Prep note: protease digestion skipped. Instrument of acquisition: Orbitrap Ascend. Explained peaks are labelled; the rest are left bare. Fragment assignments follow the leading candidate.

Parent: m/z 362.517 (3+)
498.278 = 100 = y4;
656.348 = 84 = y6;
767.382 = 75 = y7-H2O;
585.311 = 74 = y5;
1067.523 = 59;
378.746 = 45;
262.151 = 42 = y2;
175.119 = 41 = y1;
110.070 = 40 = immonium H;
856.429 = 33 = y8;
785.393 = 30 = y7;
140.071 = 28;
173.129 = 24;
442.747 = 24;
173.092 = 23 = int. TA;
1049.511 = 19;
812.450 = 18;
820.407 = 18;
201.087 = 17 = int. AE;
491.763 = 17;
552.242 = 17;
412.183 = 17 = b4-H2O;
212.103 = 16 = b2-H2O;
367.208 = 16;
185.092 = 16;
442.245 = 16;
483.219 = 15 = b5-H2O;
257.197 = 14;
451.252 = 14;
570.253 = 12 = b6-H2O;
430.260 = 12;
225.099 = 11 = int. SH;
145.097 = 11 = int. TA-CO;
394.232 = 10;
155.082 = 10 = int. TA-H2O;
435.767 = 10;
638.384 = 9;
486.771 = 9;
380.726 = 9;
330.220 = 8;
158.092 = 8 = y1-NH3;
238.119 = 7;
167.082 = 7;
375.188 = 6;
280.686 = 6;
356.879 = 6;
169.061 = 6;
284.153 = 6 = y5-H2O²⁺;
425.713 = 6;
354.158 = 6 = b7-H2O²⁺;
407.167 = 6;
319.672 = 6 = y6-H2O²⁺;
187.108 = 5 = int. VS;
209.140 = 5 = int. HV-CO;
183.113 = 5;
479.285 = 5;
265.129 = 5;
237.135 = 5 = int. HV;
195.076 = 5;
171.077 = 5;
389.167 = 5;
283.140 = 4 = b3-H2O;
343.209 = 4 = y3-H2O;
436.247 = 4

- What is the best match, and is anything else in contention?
  QTAEASHVSR [near certain]

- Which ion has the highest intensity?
  That peak, m/z 498.278, is y4: the last 4 residues (HVSR), charge 1+.